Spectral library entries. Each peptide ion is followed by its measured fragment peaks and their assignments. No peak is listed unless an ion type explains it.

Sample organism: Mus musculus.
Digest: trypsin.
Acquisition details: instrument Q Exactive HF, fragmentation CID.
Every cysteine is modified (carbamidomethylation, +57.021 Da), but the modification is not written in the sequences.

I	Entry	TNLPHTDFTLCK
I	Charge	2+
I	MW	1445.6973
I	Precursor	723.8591
m/z: 216.100 | I: 3.3 b(2)
m/z: 420.234 | I: 2.9 y(3)
m/z: 550.767 | I: 2.1 y(9)-H2O^2
m/z: 616.312 | I: 2.8 y(10)^2
m/z: 783.385 | I: 2.5 y(6)
m/z: 884.418 | I: 7.1 y(7)
m/z: 926.437 | I: 2.1 b(8)
m/z: 1021.475 | I: 12.3 y(8)
m/z: 1027.497 | I: 2.8 b(9)
m/z: 1118.528 | I: 35.0 y(9)
m/z: 1122.565 | I: 2.9 b(10)-H2O
m/z: 1446.701 | I: 100.0 p
//
Conf.: 0.99

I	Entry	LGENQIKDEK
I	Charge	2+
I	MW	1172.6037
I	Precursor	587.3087
m/z: 242.184 | I: 2.4 internal-IK
m/z: 243.109 | I: 3.1 internal-NQ
m/z: 258.144 | I: 11.0 y(2)-H2O
m/z: 276.156 | I: 10.9 y(2)
m/z: 300.157 | I: 4.6 b(3)
m/z: 356.194 | I: 3.6 internal-NQI
m/z: 373.169 | I: 2.1 y(3)-H2O
m/z: 391.182 | I: 19.0 y(3)
m/z: 414.197 | I: 7.0 b(4)
m/z: 429.173 | I: 4.7 internal-GENQ
m/z: 485.269 | I: 2.2 internal-QIKD
m/z: 501.270 | I: 5.8 y(4)-H2O
m/z: 519.275 | I: 26.2 y(4)
m/z: 522.257 | I: 4.0 y(9)-NH3^2
m/z: 525.233 | I: 9.6 b(5)-NH3
m/z: 542.256 | I: 12.8 b(5)
m/z: 614.345 | I: 2.7 y(5)-H2O
m/z: 632.363 | I: 23.0 y(5)
m/z: 760.418 | I: 8.7 y(6)
m/z: 857.435 | I: 7.5 y(7)-NH3
m/z: 874.463 | I: 32.4 y(7)
m/z: 881.433 | I: 3.4 b(8)-NH3
m/z: 898.464 | I: 27.7 b(8)
m/z: 985.491 | I: 6.9 y(8)-H2O
m/z: 1003.505 | I: 16.5 y(8)
m/z: 1027.514 | I: 11.4 b(9)
m/z: 1043.507 | I: 10.1 y(9)-NH3
m/z: 1060.527 | I: 58.3 y(9)
m/z: 1173.609 | I: 100.0 p
//
Conf.: 0.99

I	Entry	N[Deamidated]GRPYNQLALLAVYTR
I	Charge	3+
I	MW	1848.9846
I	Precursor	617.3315
m/z: 329.154 | I: 12.0 b(3)
m/z: 464.222 | I: 6.0 b(8)-NH3^2
m/z: 499.248 | I: 5.7 b(9)-H2O^2
m/z: 499.744 | I: 18.4 b(9)-NH3^2
m/z: 538.299 | I: 21.0 y(4)
m/z: 589.271 | I: 14.1 b(5)
m/z: 609.337 | I: 72.2 y(5)
m/z: 722.421 | I: 100.0 y(6)
m/z: 803.381 | I: 25.0 a(7)
m/z: 831.376 | I: 30.0 b(7)
m/z: 835.506 | I: 59.9 y(7)
m/z: 906.541 | I: 33.7 y(8)
m/z: 944.459 | I: 13.1 b(8)
m/z: 1015.499 | I: 27.9 b(9)
//
Conf.: 0.95

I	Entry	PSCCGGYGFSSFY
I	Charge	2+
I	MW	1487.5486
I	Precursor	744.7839
m/z: 329.146 | I: 11.4 y(2)
m/z: 345.118 | I: 6.1 b(3)
m/z: 503.215 | I: 8.9 y(4)
m/z: 505.155 | I: 19.6 b(4)
m/z: 562.171 | I: 14.0 b(5)
m/z: 619.200 | I: 24.9 b(6)
m/z: 735.783 | I: 9.0 p-H2O^2
m/z: 754.266 | I: 24.1 a(7)
m/z: 764.247 | I: 8.2 b(7)-H2O
m/z: 782.262 | I: 44.5 b(7)
m/z: 821.270 | I: 8.1 b(8)-H2O
m/z: 839.283 | I: 100.0 b(8)
m/z: 958.355 | I: 22.1 a(9)
m/z: 986.352 | I: 37.6 b(9)
m/z: 1055.374 | I: 18.8 b(10)-H2O
m/z: 1073.391 | I: 22.1 b(10)
m/z: 1142.406 | I: 60.6 b(11)-H2O
m/z: 1160.422 | I: 25.0 b(11)
m/z: 1289.472 | I: 14.9 b(12)-H2O
m/z: 1290.474 | I: 14.9 b(12)-H2O isotope
//
Conf.: 0.99